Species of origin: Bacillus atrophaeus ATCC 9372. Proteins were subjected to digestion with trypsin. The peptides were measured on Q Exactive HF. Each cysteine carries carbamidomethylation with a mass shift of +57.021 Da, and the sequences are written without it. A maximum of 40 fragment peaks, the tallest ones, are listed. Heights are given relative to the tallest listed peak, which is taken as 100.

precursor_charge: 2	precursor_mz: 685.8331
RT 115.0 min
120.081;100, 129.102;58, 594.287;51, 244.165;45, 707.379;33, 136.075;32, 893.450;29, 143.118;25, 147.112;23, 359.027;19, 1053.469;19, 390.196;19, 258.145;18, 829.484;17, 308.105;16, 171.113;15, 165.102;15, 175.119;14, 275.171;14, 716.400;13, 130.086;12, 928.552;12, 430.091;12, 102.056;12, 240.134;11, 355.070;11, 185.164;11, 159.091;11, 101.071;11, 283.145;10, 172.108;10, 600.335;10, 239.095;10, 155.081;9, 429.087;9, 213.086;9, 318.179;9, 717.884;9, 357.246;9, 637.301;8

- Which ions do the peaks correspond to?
  147.11: y1 | 275.17: y2 | 390.20: y3 | 594.29: y5 | 707.38: y6 | 893.45: y7 | 1053.47: y8 | 171.11: b2 | 318.18: b3 | 129.10: y1-H2O | 130.09: y1-NH3 | 258.15: y2-NH3 | 143.12: a2 | 308.11: FC internal | 101.07: Q immonium | 120.08: F immonium | 159.09: W immonium

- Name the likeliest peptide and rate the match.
  GLFCWIGFDQK
Est. probability: 99%

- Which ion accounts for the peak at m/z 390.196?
  The peak at m/z 390.196 comes from y3, that is, the last 3 residues (DQK), charge 1+.

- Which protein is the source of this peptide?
  CsbB (BATR1942_01865, A0ABN3Z5Z7), residues 181 to 191.

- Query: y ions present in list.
  y1, y2, y3, y5, y6, y7 and y8.

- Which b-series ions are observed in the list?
  b2 and b3.